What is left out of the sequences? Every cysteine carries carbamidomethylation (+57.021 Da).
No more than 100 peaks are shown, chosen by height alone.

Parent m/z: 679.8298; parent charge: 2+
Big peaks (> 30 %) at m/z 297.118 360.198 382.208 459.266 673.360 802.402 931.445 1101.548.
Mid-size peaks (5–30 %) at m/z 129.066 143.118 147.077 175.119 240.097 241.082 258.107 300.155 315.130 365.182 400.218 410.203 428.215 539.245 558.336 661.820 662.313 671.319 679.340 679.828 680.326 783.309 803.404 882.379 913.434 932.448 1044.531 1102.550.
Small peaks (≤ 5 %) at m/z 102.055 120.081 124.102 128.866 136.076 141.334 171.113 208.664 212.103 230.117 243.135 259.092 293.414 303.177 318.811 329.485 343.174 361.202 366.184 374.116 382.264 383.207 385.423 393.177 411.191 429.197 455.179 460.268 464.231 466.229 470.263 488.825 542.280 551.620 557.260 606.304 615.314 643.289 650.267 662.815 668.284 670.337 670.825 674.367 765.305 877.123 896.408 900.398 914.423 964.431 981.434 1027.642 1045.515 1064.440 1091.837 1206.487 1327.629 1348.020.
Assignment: EQGLEEDVVGQR (almost certain)
Mods: none | Precursor error: -1.7 ppm | Cleavages seen: 11 of 11 | Measured neutral mass: 1357.645 Da | Stretches of unproven order: none
Fragment annotation:
931.445  y8
1101.548  y10
802.402  y7
360.198  y3
297.118  b3-18
459.266  y4
673.360  y6
679.828  precursor^2
240.097  b2-18
410.203  b4-18
258.107  b2
1102.550  y10 M+1
932.448  y8 M+1
539.245  b5-18
558.336  y5
680.326  precursor^2 M+1
1044.531  y9
783.309  b7-18
913.434  y8-18
315.130  b3
175.119  y1
803.404  y7 M+1
671.319  precursor-17^2
882.379  b8-18
428.215  b4
241.082  b2-17
143.118  internal-GL-28
400.218  a4
300.155  internal-GLE
171.113  internal-GL
411.191  b4-17
303.177  y2
914.423  y8-17
102.055  a1
542.280  y10-18^2
670.825  precursor-18^2
606.304  y11-18^2
900.398  b8
668.284  b6-18
259.092  internal-EE
343.174  y3-17
361.202  y3 M+1
374.116  internal-EED
460.268  y4 M+1
674.367  y6 M+1
466.229  y8^2
243.135  internal-LE
429.197  internal-GLEE
615.314  y11^2
557.260  b5
230.117  a2

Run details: Sample conditions: run type: standard. The peptide ions were fragmented by HCD. No biological sample was used; the peptides were synthesised.